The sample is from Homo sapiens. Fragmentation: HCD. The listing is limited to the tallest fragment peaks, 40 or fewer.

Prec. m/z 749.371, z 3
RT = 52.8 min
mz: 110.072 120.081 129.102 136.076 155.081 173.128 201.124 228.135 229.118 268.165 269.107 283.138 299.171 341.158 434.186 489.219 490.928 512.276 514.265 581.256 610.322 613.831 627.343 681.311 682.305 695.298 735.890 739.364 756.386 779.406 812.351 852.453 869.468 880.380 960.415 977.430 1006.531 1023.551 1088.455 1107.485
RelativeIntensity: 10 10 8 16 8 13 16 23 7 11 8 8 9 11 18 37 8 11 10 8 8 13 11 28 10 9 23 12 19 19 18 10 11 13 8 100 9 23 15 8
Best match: LNATNIELATVQPGQNFHMF isolated at M+1 50%; alternatively LNATNIELATVQ[Deamidated]PGQNFHMF 40%
Protein: Proteasome subunit alpha type-5 (PSMA5, P28066)
Residues: 210-229
Protein's organism: Homo sapiens
Observed mass: 2245.091 Da (M+1 peak)
Peak annotations (first sequence):
434.186	y3
581.256	y4
695.298	y5
880.380	y7
977.430	y8
489.219	y8(2+)
228.135	b2
299.171	b3
514.265	b5
627.343	b6
756.386	b7
869.468	b8
960.415	y8-NH3
1088.455	y9-NH3
610.322	b6-NH3
739.364	b7-NH3
852.453	b8-NH3
1023.551	b10-H2O
155.081	int(PG)
173.128	int(TV-CO)
201.124	int(TV)
269.107	int(HM)
283.138	int(QPG)
681.311	int(PGQNFH)
110.072	H immonium
120.081	F immonium